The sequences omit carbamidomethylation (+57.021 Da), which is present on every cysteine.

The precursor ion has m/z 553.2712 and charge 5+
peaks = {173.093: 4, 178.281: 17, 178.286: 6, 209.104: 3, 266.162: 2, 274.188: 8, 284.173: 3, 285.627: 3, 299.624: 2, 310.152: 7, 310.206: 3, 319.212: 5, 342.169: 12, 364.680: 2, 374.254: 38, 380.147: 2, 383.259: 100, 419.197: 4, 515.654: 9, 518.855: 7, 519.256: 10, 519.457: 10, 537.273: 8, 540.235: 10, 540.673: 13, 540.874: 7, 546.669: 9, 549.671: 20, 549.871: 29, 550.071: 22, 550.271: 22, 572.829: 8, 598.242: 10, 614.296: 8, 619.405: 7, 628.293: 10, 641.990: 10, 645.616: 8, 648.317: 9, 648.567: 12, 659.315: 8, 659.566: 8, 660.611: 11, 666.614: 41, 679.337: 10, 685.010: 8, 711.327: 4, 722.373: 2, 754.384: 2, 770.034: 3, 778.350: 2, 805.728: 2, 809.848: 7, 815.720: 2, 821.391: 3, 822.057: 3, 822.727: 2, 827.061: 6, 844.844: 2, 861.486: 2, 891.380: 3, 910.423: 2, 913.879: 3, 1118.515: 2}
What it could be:
* TAHQCIQAHAHM(+15.99)SEYTDVRLIHK 99%
Precursor error: +0.7 ppm
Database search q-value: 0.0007
Neutral mass: 2761.320 Da
Peak assignments:
b2	173.093
internal AH	209.104
y2-H2O	266.162
y2	284.173
b5++	299.624
b3	310.152
internal SEY	380.147
y6++	383.259
b11+++	419.197
y21^5	518.855
b14+++	540.235
precursor-H2O^5	549.671
precursor-NH3^5	549.871
precursor-NH3^5 isotope	550.071
precursor-NH3^5 2nd isotope	550.271
y9++	572.829
b5	598.242
b11++	628.293
y16+++	641.990
b17+++	666.614
b6	711.327
y18+++	722.373
y12++	754.384
b14++	809.848
b21+++	827.061
b15++	891.380
b8	910.423
b10	1118.515

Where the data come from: Conditions of this sample: organism: Bacillus subtilis; material: purified RNA polymerase complex; genotype: RNAP from helD and rpoE (delta) deletion strain; treatment: delta and HelD added; extract: SEC-enriched crosslinked peptides; fraction: SEC fraction 8. Digestion enzyme: trypsin. Instrument: Orbitrap Fusion Lumos.